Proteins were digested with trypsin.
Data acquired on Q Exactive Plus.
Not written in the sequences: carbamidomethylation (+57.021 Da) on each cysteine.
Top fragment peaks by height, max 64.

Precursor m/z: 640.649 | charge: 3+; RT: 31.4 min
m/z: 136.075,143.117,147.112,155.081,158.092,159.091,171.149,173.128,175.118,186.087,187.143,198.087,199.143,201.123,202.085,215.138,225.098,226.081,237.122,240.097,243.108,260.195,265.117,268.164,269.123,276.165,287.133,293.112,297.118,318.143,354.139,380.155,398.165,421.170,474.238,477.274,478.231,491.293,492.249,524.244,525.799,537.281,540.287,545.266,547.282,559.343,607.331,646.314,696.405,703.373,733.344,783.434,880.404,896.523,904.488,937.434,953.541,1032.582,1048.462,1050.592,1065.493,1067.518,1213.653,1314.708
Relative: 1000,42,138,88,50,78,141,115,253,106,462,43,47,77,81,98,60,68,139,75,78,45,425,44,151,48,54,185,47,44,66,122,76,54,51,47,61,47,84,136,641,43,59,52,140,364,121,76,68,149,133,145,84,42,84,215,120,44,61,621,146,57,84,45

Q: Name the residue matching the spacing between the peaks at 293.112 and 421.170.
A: The peaks are 128.058 apart, matching glutamine (Q) with residue mass 128.059.

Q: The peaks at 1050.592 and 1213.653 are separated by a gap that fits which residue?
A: With a residue mass of 163.063, tyrosine (Y) matches the gap of 163.061.

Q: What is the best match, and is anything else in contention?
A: YEQNATYPGLSHPTTLK - 0.90

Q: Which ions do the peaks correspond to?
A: 136.075 is immonium Y; 147.112 is y1; 155.081 is int. PG; 158.092 is int. NA-CO; 173.128 is int. LS-CO; 186.087 is int. NA; 187.143 is int. TL-CO; 201.123 is int. LS; 215.138 is int. TL; 225.098 is int. SH; 243.108 is int. QN; 260.195 is y2; 265.117 is a2; 268.164 is int. PGL; 269.123 is int. NAT-H2O; 287.133 is int. NAT; 293.112 is b2; 318.143 is int. YPG; 421.170 is b3; 477.274 is y9²⁺; 525.799 is y10²⁺; 559.343 is y5; 607.331 is y11²⁺; 696.405 is y6; 783.434 is y7; 896.523 is y8; 953.541 is y9; 1032.582 is y10-H2O; 1050.592 is y10; 1213.653 is y11; 1314.708 is y12

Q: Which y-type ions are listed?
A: y1, y2, y5, y6, y7, y8, y9, y10, y11 and y12.

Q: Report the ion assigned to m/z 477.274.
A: The signal at m/z 477.274 is annotated y9²⁺: the last 9 residues (GLSHPTTLK), charge 2+.

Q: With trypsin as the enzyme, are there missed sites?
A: No missed sites.

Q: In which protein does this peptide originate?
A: TPR-like protein (PTTT1_LOCUS27119, A0A8J9SXT9), residues 11 to 27.